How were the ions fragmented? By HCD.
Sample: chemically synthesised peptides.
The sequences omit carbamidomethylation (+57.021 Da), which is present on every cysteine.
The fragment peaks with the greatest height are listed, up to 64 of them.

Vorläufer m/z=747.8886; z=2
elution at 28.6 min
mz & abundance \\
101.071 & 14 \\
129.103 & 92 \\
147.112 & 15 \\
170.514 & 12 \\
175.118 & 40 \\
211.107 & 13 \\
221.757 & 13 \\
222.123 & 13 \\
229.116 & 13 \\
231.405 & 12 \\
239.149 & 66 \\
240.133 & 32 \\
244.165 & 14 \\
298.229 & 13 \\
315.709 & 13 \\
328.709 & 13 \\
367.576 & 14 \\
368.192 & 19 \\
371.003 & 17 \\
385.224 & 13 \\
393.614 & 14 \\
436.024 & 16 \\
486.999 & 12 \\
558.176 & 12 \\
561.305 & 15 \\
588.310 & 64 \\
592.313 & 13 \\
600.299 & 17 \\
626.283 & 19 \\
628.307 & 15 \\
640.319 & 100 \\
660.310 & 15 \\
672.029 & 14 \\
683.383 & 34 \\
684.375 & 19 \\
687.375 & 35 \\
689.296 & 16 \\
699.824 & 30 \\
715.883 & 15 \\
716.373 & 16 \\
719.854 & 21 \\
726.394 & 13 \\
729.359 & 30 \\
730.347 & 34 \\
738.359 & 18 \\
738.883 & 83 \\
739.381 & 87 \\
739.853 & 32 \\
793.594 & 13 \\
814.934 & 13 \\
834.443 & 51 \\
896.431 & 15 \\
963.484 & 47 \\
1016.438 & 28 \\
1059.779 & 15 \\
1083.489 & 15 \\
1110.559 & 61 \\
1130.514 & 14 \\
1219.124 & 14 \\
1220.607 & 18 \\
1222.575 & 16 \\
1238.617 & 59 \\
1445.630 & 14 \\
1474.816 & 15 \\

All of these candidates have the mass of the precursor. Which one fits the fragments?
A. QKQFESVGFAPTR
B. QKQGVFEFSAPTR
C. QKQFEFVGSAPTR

C; QKQFEFVGSAPTR.

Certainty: confident, 99%
Ion assignments: [(175.118, "y1"), (588.310, "y6"), (687.375, "y7"), (834.443, "y8"), (963.484, "y9"), (1110.559, "y10"), (1238.617, "y11"), (385.224, "b3"), (1220.607, "y11-H2O"), (239.149, "b2-H2O"), (240.133, "b2-NH3"), (368.192, "b3-NH3"), (101.071, "a1"), (738.883, "precursor-H2O++"), (739.381, "precursor-NH3++")]